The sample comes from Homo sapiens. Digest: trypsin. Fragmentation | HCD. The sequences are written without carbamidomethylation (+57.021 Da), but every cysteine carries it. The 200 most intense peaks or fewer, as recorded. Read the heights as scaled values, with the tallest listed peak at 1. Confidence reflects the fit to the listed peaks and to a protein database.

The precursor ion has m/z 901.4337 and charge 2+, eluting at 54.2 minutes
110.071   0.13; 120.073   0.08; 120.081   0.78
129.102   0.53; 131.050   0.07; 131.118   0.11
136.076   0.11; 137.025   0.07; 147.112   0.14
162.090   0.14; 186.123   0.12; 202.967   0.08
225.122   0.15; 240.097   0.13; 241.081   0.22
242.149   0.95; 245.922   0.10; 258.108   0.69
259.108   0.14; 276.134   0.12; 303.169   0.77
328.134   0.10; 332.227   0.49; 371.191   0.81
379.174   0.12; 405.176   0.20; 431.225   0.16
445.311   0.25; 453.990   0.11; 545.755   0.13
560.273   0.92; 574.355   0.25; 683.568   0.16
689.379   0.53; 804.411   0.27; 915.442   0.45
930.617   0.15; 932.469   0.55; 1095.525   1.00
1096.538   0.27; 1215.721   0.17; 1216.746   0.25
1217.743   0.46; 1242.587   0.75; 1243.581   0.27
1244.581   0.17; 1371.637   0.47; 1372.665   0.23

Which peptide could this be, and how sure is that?
[Acetyl]-FLQEFYQDDELGKK, probability 99%

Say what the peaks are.
| m/z | ion |
|---|---|
| 147.112 | y1 |
| 332.227 | y3 |
| 445.311 | y4 |
| 574.355 | y5 |
| 689.379 | y6 |
| 804.411 | y7 |
| 932.469 | y8 |
| 1095.525 | y9 |
| 1242.587 | y10 |
| 1371.637 | y11 |
| 303.169 | b2 |
| 431.225 | b3 |
| 560.273 | b4 |
| 129.102 | y1-H2O |
| 915.442 | y8-NH3 |
| 162.090 | a1 |
| 186.123 | int. GK |
| 240.097 | int. QE-H2O |
| 242.149 | int. LQ |
| 258.108 | int. QE |
| 371.191 | int. LQE |
| 405.176 | int. QEF |
| 120.081 | Imm-F |
| 136.076 | Imm-Y |
| 259.108 | int. QE M+1 |
| 1243.581 | y10 M+1 |
| 1244.581 | y10 M+2 |

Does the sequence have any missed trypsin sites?
1: after K13.